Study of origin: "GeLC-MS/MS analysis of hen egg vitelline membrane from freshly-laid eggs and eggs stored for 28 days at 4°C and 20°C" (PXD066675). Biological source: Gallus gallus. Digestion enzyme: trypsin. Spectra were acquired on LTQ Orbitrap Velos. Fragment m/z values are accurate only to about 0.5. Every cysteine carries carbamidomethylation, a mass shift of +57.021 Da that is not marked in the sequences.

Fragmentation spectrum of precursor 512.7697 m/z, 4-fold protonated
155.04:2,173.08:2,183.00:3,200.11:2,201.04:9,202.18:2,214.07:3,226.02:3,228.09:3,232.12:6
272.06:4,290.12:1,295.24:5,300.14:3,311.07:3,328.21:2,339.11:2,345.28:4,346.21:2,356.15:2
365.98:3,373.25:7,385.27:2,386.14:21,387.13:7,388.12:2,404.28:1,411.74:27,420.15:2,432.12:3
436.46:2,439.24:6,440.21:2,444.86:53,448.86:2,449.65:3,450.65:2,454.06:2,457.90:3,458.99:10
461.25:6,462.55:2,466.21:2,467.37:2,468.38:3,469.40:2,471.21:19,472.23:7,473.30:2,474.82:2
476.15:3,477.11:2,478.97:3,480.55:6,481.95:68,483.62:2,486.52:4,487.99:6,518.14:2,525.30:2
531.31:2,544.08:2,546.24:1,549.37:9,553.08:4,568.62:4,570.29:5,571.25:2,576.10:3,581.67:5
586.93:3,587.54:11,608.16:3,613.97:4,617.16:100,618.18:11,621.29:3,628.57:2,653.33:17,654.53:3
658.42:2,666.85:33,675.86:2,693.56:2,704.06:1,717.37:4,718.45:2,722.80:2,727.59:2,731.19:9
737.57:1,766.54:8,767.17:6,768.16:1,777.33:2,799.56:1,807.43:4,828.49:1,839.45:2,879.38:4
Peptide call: ECNLAEVPTHAVVVRPEK - 99%
Chemical formula: C88H146N26O28S
Theoretical neutral mass: 2047.0521 Da
Mass error: -1.2 ppm
Intensity explained: 41%
Bonds covered: 5 of 17
Measured neutral mass: 2047.050 Da
Stretches of unproven order: E1-N3, L4-A5, P8-R15, P16-K18
Fragment ions:
| m/z | ion |
|---|---|
| 617.16 | y11^2 |
| 444.86 | y12^3 |
| 666.85 | y12^2 |
| 411.74 | y11^3 |
| 386.14 | b3-18 |
| 549.37 | y15^3 |
| 731.19 | y13^2 |
| 373.25 | y3 |
| 717.37 | b6 |
| 718.45 | b6 M+1 |